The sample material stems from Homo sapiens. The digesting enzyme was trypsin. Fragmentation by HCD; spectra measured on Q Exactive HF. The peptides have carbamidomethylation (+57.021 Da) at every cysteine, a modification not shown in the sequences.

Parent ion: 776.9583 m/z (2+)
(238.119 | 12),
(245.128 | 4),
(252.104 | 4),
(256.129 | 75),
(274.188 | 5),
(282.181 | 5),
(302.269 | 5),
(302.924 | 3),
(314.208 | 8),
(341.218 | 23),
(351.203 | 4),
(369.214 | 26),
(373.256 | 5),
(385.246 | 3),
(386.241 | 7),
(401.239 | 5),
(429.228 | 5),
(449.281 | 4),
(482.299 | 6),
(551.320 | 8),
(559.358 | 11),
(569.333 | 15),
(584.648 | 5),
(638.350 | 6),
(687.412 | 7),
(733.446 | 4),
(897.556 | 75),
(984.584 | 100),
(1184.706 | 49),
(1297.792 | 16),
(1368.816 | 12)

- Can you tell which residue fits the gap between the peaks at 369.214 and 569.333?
  They sit 200.119 apart, and that matches lysine (K) with lactylation (residue mass 200.116).

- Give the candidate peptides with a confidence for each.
  SPALK(lac)SPLQSVVVR
Estimated confidence: fairly high, 90%
Also possible: nothing close

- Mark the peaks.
  984.58 [y9], 256.13 [b3], 897.56 [y8], 1184.71 [y10], 369.21 [b4], 341.22 [a4], 1297.79 [y11], 569.33 [b5], 1368.82 [y12], 238.12 [b3-H2O], 559.36 [y5], 314.21 [internal LK(lac)], 551.32 [b5-H2O], 687.41 [y6], 482.30 [internal PALK(lac)], 638.35 [b6-H2O], 373.26 [y3], 274.19 [y2], 282.18 [internal PAL], 401.24 [internal LK(lac)S], 733.45 [y13²⁺], 449.28 [y8²⁺], 351.20 [b4-H2O], 385.25 [internal ALK(lac)]

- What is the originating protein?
  Thyroid hormone receptor-associated protein 3 (THRAP3, Q9Y2W1), residues 248 to 261.

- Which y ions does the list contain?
  y2, y3, y5, y6, y8, y9, y10, y11, y12 and y13.

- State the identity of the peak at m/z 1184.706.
  m/z 1184.706 is y10: the last 10 residues (KSPLQSVVVR), charge 1+.